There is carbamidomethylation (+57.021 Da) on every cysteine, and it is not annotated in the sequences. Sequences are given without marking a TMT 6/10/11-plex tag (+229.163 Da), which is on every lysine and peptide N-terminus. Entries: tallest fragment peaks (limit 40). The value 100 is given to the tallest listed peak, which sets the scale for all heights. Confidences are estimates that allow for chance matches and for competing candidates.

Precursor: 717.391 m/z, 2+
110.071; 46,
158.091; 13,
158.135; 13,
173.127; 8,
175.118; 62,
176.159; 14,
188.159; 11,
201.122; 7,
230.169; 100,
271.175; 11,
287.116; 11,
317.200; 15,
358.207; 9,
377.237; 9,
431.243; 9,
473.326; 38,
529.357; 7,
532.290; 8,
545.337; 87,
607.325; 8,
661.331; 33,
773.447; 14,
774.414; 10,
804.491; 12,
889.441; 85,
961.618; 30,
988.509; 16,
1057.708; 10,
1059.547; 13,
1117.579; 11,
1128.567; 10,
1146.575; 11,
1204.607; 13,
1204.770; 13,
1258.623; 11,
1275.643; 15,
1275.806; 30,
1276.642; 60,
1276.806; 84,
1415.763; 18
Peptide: SNTEIDVASLR (confident)
Cleavages seen: 10 of 10 | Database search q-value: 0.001 | From protein: Adenosylhomocysteinase (NEMVEDRAFT_v1g192745, A7SRK8) | Neutral mass: 1432.767 Da | Cleavage: one end was not made by the enzyme | Stretches of unproven order: none
Annotation: y1-NH3 (158.091), internal-SL-CO (173.127), y1 (175.118), internal-SL (201.122), cleaved tag (230.169), y2-NH3 (271.175), b1 (317.200), y3-NH3 (358.207), b2 (431.243), b3 (532.290), y5 (545.337), b4 (661.331), y7 (773.447), b5 (774.414), b6 (889.441), b7 (988.509), b8 (1059.547), y10 (1117.579), b9-H2O (1128.567), b9 (1146.575)

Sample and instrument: Sample: Nematostella vectensis. The sample: material: decellularized mesoglea (extracellular matrix). Digestion enzyme: trypsin. Acquisition instrument: Q Exactive.